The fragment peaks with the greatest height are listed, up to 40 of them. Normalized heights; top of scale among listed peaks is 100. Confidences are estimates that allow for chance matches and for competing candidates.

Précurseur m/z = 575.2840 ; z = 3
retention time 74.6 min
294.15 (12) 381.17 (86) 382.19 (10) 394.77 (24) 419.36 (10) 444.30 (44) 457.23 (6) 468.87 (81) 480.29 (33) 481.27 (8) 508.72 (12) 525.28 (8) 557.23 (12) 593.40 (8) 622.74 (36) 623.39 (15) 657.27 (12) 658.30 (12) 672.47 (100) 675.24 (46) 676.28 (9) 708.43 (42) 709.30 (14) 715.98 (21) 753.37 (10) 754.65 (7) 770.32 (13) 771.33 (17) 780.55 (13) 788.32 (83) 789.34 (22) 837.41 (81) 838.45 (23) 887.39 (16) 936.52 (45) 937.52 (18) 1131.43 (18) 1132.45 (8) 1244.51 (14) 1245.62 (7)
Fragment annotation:
y2 +FK 294.15
y3 +S 381.17
y4 +V 480.29
y5 +L 593.40
y6 +D 708.43
y7 +E 837.41
y7^2 419.36
y8 +V 936.52
y8^2 468.87
y9^2 +I 525.28
y14^2 754.65
b7 675.24
b8 +I 788.32
b8^2 394.77
b9 +V 887.39
b9^2 444.30
b10^2 +E 508.72
b11 +D 1131.43
b12 +L 1244.51
b12^2 622.74
b13^2 +V 672.47
b14^2 +S 715.98
b7-18 657.27
b7-17 658.30
b8-18 770.32
b8-17 771.33
b11-18^2 557.23
b15-18^2 780.55
y3+i 382.19
y4+i 481.27
b7+i 676.28
y6+i 709.30
y7+i 838.45
y8+i 937.52
b11+i 1132.45
b12+i 1245.62
Putative IDs:
1. TNDSADAIVEDLVSFK	99%
Elemental formula: C74H118N18O29
Calculated mass: 1722.8312 Da
Explained intensity: 95%
Backbone bonds with an ion: 9 of 15
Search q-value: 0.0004
Neutral mass: 1722.830 Da
Order not shown by the fragments: T1-N2, D3-A7, F15-K16

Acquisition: Conditions of this sample: run type: fraction series; organism: Methanosaeta and Candidatus Velamenicoccus archaeovorus (enrichment culture); material: cells; medium: methanogenic medium with limonene as carbon source; fraction: gel slice 01. Digestion of the proteins employed trypsin. Data were collected with CID fragmentation on LTQ Orbitrap Velos. MS2 resolution: low (0.5 m/z tolerance).